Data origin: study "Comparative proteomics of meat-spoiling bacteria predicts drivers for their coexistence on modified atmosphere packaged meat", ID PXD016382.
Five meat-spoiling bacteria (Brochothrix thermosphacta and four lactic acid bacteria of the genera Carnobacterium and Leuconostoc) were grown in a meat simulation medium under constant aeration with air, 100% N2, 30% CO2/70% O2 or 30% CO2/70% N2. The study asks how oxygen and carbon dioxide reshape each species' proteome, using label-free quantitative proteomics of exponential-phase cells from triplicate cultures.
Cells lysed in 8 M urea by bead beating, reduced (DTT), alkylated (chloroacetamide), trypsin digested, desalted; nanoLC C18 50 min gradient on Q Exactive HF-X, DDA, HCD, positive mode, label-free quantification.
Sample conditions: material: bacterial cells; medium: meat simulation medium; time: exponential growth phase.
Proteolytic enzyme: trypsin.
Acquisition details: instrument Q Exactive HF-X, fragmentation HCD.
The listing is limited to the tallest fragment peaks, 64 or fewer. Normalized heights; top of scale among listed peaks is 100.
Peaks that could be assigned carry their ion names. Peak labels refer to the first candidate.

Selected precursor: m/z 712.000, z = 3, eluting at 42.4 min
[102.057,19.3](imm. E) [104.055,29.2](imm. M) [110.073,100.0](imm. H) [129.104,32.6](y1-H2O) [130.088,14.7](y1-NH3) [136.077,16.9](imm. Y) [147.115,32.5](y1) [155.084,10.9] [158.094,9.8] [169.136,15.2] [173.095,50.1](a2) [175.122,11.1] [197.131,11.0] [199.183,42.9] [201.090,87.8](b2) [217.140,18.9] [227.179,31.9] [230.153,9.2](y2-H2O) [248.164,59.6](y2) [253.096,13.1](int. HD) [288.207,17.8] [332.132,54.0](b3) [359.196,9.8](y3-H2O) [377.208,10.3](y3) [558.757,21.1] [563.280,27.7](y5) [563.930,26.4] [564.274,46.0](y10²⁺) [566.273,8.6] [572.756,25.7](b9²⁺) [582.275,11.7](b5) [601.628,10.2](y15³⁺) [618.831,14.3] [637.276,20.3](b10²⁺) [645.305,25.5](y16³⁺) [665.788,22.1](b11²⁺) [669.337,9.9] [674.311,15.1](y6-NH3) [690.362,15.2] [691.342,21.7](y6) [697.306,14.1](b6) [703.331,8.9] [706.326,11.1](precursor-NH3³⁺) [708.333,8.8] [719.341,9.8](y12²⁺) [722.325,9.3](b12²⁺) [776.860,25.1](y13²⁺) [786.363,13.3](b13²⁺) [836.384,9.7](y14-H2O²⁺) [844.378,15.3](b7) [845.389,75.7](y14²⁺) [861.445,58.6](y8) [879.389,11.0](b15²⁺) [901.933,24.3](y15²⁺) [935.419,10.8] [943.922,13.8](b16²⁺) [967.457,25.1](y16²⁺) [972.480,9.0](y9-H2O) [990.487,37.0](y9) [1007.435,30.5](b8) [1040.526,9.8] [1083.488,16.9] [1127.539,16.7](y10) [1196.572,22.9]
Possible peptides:
- AEMLHDFYHEGLQGEETK: 0.99
Mods: none | Elemental formula: C93H136N24O32S | Monoisotopic mass: 2132.9473 Da | Explained intensity: 77% | Bond coverage: 15 of 17 | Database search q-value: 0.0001 | From protein: Octanoyl-[GcvH]:protein N-octanoyltransferase (lipL, A0AAW9K9E8) | Protein's organism: Carnobacterium maltaromaticum | Measured neutral mass: 2132.978 Da | Residues the ladder does not order: A1-E2, G14-E15